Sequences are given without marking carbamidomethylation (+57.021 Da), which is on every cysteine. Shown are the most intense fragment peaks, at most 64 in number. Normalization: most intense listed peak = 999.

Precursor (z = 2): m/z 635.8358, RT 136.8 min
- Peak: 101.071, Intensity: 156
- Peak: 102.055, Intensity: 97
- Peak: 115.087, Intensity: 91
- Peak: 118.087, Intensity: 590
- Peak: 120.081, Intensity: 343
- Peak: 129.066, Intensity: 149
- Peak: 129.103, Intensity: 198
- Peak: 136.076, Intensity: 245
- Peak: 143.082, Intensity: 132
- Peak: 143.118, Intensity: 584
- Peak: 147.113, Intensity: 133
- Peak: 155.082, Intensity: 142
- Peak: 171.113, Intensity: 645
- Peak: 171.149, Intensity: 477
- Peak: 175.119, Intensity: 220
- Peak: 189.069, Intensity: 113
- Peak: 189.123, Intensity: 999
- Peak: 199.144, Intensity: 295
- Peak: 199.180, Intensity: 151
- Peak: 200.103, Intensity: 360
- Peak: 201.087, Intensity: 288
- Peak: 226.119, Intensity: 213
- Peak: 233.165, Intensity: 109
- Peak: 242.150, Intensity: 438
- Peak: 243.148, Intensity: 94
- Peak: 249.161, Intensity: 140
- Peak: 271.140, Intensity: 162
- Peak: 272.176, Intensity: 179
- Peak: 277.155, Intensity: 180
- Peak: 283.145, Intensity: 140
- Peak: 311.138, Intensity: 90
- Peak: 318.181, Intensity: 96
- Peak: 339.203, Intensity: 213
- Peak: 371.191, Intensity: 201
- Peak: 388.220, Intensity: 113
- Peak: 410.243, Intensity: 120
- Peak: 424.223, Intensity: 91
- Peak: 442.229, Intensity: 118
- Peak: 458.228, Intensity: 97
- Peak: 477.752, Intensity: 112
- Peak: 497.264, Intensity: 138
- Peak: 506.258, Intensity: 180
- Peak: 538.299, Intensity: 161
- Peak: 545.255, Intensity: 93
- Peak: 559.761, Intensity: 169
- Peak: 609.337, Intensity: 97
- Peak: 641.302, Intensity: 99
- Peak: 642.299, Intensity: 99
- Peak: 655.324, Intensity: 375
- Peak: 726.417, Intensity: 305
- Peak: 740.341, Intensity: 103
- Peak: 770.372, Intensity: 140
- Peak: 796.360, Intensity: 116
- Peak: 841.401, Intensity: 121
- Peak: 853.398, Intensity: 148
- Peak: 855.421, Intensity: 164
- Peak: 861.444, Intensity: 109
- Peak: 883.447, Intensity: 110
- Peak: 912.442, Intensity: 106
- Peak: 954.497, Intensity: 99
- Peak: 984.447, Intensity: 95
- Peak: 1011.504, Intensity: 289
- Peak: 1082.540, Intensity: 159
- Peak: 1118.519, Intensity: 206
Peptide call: GLAESSPQLAGAAV, near certain
Molecular formula: C54H91N15O20
Calculated mass: 1269.6565 Da
Mass error: +0.4 ppm
Matched intensity: 48%
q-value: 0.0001
What each peak is:
| m/z | ion |
|---|---|
| 101.07 | imm(Q) |
| 102.06 | imm(E) |
| 118.09 | y1 |
| 143.12 | a2 |
| 171.11 | b2 |
| 189.12 | y2 |
| 200.10 | int(AGA) |
| 242.15 | b3 |
| 271.14 | int(AGAA) |
| 339.20 | int(PQL) |
| 371.19 | b4 |
| 388.22 | y5 |
| 410.24 | int(PQLA) |
| 458.23 | b5 |
| 538.30 | int(PQLAGA) |
| 545.26 | b6 |
| 642.30 | b7 |
| 726.42 | y8 |
| 770.37 | b8 |
| 883.45 | b9 |
| 954.50 | b10 |
| 1011.50 | b11 |
| 1082.54 | b12 |

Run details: Experimental condition: organism: Synechococcus; treatment: cyanophage infection. The proteins had been digested by trypsin. The instrument was Q Exactive, and the fragmentation method was HCD.